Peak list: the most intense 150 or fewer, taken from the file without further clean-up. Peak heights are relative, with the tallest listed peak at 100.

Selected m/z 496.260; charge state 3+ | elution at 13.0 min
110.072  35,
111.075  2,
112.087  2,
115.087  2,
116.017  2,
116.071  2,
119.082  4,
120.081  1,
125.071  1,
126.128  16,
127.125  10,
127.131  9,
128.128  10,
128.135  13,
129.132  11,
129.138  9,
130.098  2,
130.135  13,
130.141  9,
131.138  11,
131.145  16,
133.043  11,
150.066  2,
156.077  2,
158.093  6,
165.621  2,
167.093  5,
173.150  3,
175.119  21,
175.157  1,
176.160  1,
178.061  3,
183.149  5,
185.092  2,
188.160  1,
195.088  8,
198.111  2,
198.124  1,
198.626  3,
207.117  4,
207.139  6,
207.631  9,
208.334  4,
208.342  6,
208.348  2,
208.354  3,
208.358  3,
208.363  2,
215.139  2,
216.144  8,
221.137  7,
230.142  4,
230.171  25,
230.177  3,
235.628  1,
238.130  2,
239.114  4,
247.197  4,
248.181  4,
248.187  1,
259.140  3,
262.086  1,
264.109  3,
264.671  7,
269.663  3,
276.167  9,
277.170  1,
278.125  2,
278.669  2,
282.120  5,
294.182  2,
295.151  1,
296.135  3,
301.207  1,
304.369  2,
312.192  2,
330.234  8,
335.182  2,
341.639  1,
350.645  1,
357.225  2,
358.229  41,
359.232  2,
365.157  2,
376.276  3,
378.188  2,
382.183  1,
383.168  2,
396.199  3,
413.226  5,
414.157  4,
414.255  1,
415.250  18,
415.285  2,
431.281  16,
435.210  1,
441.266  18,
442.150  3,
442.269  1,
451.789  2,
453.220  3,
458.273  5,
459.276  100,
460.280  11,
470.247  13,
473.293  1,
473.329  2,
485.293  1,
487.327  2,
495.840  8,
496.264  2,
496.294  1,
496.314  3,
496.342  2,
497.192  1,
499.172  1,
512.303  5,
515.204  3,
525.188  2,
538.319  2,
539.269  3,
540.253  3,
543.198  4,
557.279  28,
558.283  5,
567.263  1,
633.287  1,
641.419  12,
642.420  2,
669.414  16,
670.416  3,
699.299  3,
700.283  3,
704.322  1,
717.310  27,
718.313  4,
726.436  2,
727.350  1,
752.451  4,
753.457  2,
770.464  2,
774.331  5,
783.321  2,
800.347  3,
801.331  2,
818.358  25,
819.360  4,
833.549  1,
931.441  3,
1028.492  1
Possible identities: {"(+229.16)-QTPLTC(+57.02)SGHTR": 0.99}
Modifications: a TMT 6/10/11-plex tag on the N-terminus and carbamidomethylation on C6
Molecular formula: C58[13C]4H104N19[15N]O20S
Calculated monoisotopic mass: 1485.7561 Da
Explained intensity: 74%
Source protein: Serine-threonine kinase receptor-associated protein (STRAP, Q9Y3F4)
Residues: 5-15
Species: Homo sapiens
Order taken from the database: none
Assignments: 110.072 is immonium H, 111.075 is immonium H iso1, 112.087 is immonium R-NH3, 126.128 is tag reporter, 127.125 is tag reporter, 127.131 is tag reporter, 128.128 is tag reporter, 128.135 is tag reporter, 129.132 is tag reporter, 129.138 is tag reporter, 130.135 is tag reporter, 130.141 is tag reporter, 131.138 is tag reporter, 131.145 is tag reporter, 133.043 is immonium C(cam), 158.093 is y1-NH3, 167.093 is internal GH-CO, 175.119 is y1, 195.088 is internal GH, 198.111 is y3-H2O^2, 207.117 is y3^2, 215.139 is internal LT, 230.171 is whole tag, 235.628 is y4^2, 239.114 is internal HT, 259.140 is y2-NH3, 262.086 is internal TC(+57.02), 264.109 is internal SGH-H2O, 276.167 is y2, 277.170 is y2 iso1, 278.125 is internal GHT-H2O, 282.120 is internal SGH, 294.182 is internal TPL-H2O, 296.135 is internal GHT, 312.192 is internal TPL, 330.234 is a1, 350.645 is y6-NH3^2, 358.229 is b1, 359.232 is b1 iso1, 383.168 is internal SGHT, 396.199 is y3-NH3, 413.226 is y3, 431.281 is a2, 441.266 is b2-H2O, 442.150 is internal C(+57.02)SGH, 442.269 is b2-H2O iso1, 453.220 is y4-NH3, 459.276 is b2, 460.280 is b2 iso1, 470.247 is y4, 538.319 is b3-H2O, 539.269 is y5-H2O, 540.253 is y5-NH3, 557.279 is y5, 558.283 is y5 iso1, 641.419 is a4, 642.420 is a4 iso1, 669.414 is b4, 670.416 is b4 iso1, 699.299 is y6-H2O, 700.283 is y6-NH3, 717.310 is y6, 718.313 is y6 iso1, 752.451 is b5-H2O, 753.457 is b5-H2O iso1, 770.464 is b5, 800.347 is y7-H2O, 801.331 is y7-NH3, 818.358 is y7, 819.360 is y7 iso1, 931.441 is y8, 1028.492 is y9

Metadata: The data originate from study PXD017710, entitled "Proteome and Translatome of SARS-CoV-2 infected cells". Source organism: Homo sapiens. Sample details: run type: fraction series; material: cells; fraction: 8. Digestion: trypsin. The instrument was Q Exactive HF, and the fragmentation method was HCD.